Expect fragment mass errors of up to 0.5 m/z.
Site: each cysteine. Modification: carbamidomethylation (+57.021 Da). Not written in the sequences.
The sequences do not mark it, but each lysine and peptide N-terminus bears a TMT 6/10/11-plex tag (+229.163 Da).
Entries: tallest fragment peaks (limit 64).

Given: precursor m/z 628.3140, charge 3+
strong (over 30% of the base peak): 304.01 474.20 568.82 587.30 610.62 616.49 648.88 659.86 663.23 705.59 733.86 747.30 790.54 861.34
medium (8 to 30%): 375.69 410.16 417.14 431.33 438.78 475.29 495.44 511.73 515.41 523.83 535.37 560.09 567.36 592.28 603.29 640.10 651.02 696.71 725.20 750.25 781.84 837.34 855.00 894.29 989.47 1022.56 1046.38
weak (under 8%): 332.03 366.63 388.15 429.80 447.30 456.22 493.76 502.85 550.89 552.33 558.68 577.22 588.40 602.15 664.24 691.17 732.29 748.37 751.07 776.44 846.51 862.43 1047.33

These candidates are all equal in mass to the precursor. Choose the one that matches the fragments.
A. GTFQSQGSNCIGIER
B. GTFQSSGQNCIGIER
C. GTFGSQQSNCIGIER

Answer B: GTFQSSGQNCIGIER.

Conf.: confident, 99%
What each peak is:
304.01,y2
388.15,b2
417.14,y3
431.33,y7++
438.78,b7-H2O++
456.22,y4-H2O
474.20,y4
475.29,y4 iso1
495.44,y8++
502.85,b8-H2O++
511.73,b8++
523.83,y9++
535.37,b3
567.36,y10++
568.82,b9++
587.30,y5
588.40,y5 iso1
610.62,y11++
648.88,b10++
663.23,b4
664.24,b4 iso1
705.59,b11++
732.29,b5-H2O
733.86,b12++
747.30,y6
750.25,b5
751.07,b5 iso1
790.54,b13++
837.34,b6
855.00,b14++
861.34,y7
862.43,y7 iso1
894.29,b7
989.47,y8
1022.56,b8
1046.38,y9
1047.33,y9 iso1